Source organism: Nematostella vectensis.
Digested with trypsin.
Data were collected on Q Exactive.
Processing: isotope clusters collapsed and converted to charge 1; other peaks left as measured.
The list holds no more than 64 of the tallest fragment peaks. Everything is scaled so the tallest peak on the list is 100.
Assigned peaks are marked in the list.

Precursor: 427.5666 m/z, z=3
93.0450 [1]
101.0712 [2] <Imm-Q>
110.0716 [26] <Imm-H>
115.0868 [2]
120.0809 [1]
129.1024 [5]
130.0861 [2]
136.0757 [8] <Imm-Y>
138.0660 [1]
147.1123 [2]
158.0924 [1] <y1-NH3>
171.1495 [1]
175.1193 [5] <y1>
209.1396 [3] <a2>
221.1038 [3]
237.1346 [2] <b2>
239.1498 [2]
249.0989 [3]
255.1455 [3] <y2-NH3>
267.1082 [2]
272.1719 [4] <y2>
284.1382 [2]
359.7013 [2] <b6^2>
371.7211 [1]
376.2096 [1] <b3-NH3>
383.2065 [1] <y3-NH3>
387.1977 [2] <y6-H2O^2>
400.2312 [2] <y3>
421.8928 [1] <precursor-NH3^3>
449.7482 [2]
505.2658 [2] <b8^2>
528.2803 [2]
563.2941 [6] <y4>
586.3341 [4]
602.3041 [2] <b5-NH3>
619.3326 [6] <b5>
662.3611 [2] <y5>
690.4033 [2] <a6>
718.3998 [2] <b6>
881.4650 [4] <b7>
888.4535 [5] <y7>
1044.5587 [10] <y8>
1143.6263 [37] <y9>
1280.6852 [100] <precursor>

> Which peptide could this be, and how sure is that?
HVRPEVYQPR, very high

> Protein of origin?
Gelsolin-like domain-containing protein (NEMVEDRAFT_v1g177729, A7RGU9), residues 158 to 167.